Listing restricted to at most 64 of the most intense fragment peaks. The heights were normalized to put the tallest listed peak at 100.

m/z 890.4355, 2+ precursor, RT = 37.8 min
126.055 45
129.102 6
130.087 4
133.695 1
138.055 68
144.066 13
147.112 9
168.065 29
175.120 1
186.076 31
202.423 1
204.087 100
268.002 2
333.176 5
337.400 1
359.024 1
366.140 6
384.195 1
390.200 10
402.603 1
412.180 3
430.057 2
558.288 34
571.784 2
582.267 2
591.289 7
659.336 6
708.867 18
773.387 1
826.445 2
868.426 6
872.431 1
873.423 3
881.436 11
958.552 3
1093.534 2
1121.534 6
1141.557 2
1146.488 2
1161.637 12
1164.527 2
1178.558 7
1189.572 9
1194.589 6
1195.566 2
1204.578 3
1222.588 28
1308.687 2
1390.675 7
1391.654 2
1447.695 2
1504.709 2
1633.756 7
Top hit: YAEARPNATFTPAGGEK, probability 99%
Bonds covered: 10 of 16; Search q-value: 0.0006
Matched peaks: 558.288 = y6 | 1222.588 = b11 | 708.867 = y14^2 | 881.436 = precursor-H2O^2 | 390.200 = y4 | 147.112 = y1 | 1189.572 = y12 | 591.289 = b5 | 1390.675 = b13 | 1633.756 = b16 | 659.336 = y7 | 1121.534 = b10 | 129.102 = y1-H2O | 1194.589 = a11 | 333.176 = y3 | 130.087 = y1-NH3 | 873.423 = b8 | 412.180 = internal-PAGGE | 1204.578 = b11-H2O | 1447.695 = b14 | 1504.709 = b15 | 773.387 = y15^2

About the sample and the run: Proteolytic enzyme: trypsin.